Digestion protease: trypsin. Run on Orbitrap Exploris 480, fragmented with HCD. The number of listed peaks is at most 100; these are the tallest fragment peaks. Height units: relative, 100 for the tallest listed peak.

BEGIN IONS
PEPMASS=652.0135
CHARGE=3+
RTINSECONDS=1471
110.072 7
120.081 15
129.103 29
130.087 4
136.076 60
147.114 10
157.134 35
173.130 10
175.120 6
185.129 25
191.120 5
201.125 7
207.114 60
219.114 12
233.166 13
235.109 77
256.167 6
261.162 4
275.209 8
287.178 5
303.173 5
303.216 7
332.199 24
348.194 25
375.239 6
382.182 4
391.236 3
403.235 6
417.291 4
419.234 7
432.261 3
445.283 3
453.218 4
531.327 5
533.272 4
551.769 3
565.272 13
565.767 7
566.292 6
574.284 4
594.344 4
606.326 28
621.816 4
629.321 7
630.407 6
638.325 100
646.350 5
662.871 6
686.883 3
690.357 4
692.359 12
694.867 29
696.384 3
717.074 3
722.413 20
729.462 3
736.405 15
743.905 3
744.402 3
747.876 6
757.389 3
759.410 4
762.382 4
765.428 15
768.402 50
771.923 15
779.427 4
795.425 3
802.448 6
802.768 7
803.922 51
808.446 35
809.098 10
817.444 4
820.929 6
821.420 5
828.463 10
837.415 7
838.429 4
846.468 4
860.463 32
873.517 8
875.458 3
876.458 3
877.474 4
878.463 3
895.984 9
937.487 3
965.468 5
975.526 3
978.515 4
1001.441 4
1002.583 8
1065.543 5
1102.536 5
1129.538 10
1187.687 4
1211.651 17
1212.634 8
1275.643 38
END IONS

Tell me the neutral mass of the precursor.
The neutral mass is 1953.019 Da, from (m/z − 1.00728) × 3.

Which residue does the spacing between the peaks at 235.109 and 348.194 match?
With a residue mass of 113.084, leucine or isoleucine (L/I) matches the gap of 113.085.

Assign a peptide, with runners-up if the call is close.
  YALAFIPAEARAEM(ox)EKK	secure, 99%

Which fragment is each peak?
  120.081 imm. F
  129.103 y1-H2O
  130.087 y1-NH3
  136.076 imm. Y
  147.114 y1
  157.134 internal AL-CO
  185.129 internal AL
  191.120 internal AF-CO
  207.114 a2
  219.114 internal AF
  233.166 internal FI-CO
  235.109 b2
  256.167 internal ALA
  261.162 internal FI
  275.209 y2
  332.199 internal LAF
  348.194 b3
  391.236 a4
  403.235 internal ALAF
  419.234 b4
  445.283 internal LAFI
  533.272 y4-H2O
  606.326 y11-CH4SO²⁺
  629.321 y11-H2O²⁺
  638.325 y11²⁺
  662.871 y12-CH4SO²⁺
  694.867 y12²⁺
  736.405 y13-CH4SO²⁺
  768.402 y13²⁺
  771.923 y14-CH4SO²⁺
  803.922 y14²⁺
  828.463 y15-CH4SO²⁺
  860.463 y15²⁺
  895.984 y16²⁺
  978.515 y8
  1211.651 y11-CH4SO
  1275.643 y11
Probably mixed in: SILKEPAIHQFAEDSIR [z=3] - y1 175.120, b2 201.125, y3 375.239, y7 837.415, y8 965.468, y9 1102.536